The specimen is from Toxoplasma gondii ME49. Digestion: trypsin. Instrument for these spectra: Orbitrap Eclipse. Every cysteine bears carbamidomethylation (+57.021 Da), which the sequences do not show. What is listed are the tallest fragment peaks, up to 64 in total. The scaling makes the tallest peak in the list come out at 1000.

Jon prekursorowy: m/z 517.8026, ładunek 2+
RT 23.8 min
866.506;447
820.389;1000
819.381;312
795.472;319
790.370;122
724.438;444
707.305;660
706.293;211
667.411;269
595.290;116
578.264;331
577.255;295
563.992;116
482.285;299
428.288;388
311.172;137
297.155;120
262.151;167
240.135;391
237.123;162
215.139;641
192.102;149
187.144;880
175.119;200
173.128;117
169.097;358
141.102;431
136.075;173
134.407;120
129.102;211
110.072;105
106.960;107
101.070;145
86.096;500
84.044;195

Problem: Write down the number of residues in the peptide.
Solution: Its length is 12 residues.

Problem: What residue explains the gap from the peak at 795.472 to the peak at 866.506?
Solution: The observed gap, 71.034, agrees with the residue mass of alanine (A), 71.037.

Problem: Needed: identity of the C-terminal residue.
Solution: Lysine, symbol K.

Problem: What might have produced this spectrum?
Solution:
1) APAAGPAAPLAK (confidence 99%)

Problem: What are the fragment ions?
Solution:
86.10 → imm. L/I
866.51 → y10+
724.44 → y8+
141.10 → a2+
240.14 → b3+
428.29 → y4+
169.10 → b2+
795.47 → y9+
482.29 → y11++
667.41 → y7+
129.10 → y1-H2O+
311.17 → b4+
297.16 → int. PAAG

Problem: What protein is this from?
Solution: HECT-type E3 ubiquitin transferase (TGME49_295710, S8GV37), residues 2919 to 2930.